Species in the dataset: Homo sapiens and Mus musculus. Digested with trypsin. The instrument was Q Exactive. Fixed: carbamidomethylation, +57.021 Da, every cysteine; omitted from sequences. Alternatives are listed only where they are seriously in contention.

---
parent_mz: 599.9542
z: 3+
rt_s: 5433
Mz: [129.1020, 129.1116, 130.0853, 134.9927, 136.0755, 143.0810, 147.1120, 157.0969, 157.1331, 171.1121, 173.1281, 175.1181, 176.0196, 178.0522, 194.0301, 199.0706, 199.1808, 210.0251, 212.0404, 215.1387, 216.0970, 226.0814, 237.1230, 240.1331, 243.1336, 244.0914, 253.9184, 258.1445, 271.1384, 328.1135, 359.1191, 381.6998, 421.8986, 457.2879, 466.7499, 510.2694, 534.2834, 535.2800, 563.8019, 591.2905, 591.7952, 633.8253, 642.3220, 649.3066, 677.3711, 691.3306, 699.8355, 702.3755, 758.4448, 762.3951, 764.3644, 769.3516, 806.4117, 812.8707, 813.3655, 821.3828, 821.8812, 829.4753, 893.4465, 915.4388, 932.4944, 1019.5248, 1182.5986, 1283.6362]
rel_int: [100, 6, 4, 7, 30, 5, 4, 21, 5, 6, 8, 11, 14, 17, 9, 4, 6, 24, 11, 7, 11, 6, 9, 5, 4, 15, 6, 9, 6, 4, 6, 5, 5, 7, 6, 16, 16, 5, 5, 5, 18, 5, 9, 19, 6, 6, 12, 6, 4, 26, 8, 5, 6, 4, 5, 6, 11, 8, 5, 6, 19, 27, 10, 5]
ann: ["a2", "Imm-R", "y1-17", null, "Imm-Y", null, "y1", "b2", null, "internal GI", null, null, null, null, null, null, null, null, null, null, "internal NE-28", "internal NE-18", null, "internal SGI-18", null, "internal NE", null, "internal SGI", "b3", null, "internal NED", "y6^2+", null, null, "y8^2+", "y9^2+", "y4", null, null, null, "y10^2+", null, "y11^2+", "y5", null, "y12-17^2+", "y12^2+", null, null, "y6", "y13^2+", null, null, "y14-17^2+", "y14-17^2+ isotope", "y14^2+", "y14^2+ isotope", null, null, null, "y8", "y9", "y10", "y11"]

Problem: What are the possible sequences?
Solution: GVNEDTYSGILDCARK
P(correct): 99%

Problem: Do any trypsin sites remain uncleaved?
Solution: Uncut after R15; total 1.

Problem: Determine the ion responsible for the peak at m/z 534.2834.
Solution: That's y4 at m/z 534.2834, in other words the last 4 residues (CARK), charge 1+.

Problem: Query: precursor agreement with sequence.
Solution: By calculation the m/z is 599.9527, which means an error of +2.5 ppm.